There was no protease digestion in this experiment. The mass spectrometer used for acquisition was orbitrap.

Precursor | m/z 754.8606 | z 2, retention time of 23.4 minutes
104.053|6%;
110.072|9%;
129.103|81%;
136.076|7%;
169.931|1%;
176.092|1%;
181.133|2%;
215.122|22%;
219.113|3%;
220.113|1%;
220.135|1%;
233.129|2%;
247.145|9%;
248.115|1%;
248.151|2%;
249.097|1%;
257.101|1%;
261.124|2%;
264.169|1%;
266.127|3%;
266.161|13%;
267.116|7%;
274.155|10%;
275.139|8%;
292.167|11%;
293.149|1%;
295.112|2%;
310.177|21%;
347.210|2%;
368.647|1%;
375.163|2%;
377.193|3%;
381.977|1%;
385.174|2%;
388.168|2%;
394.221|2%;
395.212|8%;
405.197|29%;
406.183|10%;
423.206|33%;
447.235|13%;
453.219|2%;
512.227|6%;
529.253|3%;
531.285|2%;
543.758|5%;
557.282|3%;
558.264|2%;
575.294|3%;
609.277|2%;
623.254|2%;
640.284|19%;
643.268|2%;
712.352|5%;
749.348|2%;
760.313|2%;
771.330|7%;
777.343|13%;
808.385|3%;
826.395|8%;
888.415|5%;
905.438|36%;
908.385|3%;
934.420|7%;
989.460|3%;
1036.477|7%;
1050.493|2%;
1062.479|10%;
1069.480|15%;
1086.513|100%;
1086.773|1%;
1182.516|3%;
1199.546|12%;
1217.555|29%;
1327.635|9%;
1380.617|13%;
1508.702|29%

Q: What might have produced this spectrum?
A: KYMPYNHQHKY (0.99)

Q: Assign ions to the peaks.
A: imm(M) at 104.053, imm(H) at 110.072, imm(Y) at 136.076, int PY-CO at 233.129, int PY at 261.124, a2 at 264.169, int HQ at 266.127, int HK at 266.161, int YM-CO at 267.116, b2-H2O at 274.155, b2-NH3 at 275.139, b2 at 292.167, y2-NH3 at 293.149, int YM at 295.112, y2 at 310.177, int QHK at 394.221, a3 at 395.212, b3-H2O at 405.197, b3-NH3 at 406.183, b3 at 423.206, y3 at 447.235, int PYNH at 512.227, y8²⁺ at 543.758, y4-H2O at 557.282, y4-NH3 at 558.264, y4 at 575.294, y9²⁺ at 609.277, int PYNHQ at 640.284, y5 at 712.352, int PYNHQH at 777.343, y6 at 826.395, b7 at 934.420, y7 at 989.460, b8 at 1062.479, y8-NH3 at 1069.480, y8 at 1086.513, b9-NH3 at 1182.516, b9 at 1199.546, y9 at 1217.555, b10 at 1327.635, y10 at 1380.617, p at 1508.702

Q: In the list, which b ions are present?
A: b2, b3, b7, b8, b9 and b10.

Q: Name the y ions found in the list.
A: y2, y3, y4, y5, y6, y7, y8, y9 and y10.